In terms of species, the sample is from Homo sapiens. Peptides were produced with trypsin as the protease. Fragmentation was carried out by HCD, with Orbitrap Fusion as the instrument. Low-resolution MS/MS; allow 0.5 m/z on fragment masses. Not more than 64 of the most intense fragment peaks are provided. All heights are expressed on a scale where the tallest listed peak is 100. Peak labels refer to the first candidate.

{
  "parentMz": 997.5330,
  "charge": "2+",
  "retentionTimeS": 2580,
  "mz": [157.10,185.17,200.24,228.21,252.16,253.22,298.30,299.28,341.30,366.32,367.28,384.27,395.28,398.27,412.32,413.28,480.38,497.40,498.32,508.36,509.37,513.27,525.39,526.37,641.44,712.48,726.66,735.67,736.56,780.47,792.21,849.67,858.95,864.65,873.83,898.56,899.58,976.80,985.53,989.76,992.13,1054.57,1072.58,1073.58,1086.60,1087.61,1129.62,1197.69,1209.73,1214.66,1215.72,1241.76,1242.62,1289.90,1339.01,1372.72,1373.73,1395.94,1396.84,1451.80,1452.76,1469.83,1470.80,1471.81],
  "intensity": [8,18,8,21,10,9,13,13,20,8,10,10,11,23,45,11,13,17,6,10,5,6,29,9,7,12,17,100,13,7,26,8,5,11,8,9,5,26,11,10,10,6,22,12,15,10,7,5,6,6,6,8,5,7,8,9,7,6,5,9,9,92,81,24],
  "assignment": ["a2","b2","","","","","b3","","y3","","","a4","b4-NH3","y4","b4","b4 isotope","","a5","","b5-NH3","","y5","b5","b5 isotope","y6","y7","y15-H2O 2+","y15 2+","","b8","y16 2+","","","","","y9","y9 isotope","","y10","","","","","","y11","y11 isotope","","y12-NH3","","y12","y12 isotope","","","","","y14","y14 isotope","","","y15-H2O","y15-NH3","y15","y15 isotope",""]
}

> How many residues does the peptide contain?
The peptide has 20 residues.

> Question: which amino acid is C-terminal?
K = lysine.

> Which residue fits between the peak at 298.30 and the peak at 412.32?
A residue mass of 114.04, that of asparagine (N), matches the observed gap of 114.02.

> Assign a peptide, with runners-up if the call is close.
#1 ALLNLPGTQTSGEAKDGPPK (confidence 0.99)

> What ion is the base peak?
mz=735.67; ion=y15 2+; description=the last 15 residues (PGTQTSGEAKDGPPK), charge 2+

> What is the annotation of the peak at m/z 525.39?
m/z 525.39 is assigned as b5, that is, the first 5 residues (ALLNL), charge 1+.

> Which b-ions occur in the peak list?
b2, b3, b4, b5 and b8.

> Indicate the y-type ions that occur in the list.
y3, y4, y5, y6, y7, y9, y10, y11, y12, y14, y15 and y16.